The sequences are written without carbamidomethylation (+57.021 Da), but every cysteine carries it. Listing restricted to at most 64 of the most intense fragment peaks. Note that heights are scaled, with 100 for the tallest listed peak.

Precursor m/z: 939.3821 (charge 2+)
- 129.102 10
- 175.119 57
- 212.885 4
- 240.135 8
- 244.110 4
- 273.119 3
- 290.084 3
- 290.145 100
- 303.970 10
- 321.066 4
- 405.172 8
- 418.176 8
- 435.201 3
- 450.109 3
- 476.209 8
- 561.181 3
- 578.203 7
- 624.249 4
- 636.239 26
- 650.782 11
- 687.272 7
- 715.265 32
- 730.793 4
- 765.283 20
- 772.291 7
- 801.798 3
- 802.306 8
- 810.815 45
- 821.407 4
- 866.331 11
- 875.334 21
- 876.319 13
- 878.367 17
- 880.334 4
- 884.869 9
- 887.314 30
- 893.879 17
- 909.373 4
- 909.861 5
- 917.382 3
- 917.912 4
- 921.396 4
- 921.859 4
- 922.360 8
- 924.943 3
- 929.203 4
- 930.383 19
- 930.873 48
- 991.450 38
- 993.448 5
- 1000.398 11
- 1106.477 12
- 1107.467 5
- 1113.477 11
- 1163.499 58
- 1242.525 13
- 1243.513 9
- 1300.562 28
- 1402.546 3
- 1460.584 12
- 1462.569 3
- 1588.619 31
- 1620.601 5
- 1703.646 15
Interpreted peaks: y(1) 175.12; y(2) 290.15; y(3) 405.17; y(4) 476.21; y(5) 636.24; y(6) 765.28; y(7) 878.37; y(8) 991.45; y(9) 1106.48; y(10) 1163.50; y(11) 1300.56; y(11)++ 650.78; y(12) 1460.58; y(12)++ 730.79; y(13)++ 810.82; y(14)++ 875.33; b(3) 418.18; b(4) 578.20; b(5) 715.27; b(6) 772.29; b(7) 887.31; b(8) 1000.40; b(9) 1113.48; b(10) 1242.53; b(11) 1402.55; b(13) 1588.62; b(14) 1703.65; y(2)-NH3 273.12; y(13)-NH3++ 802.31; y(14)-H2O++ 866.33; b(2)-H2O 240.14; b(4)-NH3 561.18; a(5) 687.27; p-H2O++ 930.38; p-NH3++ 930.87; internal CC 321.07; internal ECC 450.11
Ranking:
- KECCHGDLLECADDR | confident, 99%
Chemical formula: C72H116N24O29S3; Mass error: -0.3 ppm; Explained intensity: 83%; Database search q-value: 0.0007; Taxon: Bos taurus; Peptide ends: one end was not made by the enzyme; Order not shown by the fragments: none

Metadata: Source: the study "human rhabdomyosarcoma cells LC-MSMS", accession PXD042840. Sample organism: Homo sapiens. Sample conditions: strain: RD cell line; EV-A71 strain H; material: cells; medium: DMEM with 2% FBS; treatment: EV-A71 infection + vehicle (PBS); dose: MOI 0.01; time: 24 h. Digestion was done with trypsin. Measured on Q Exactive HF (HCD).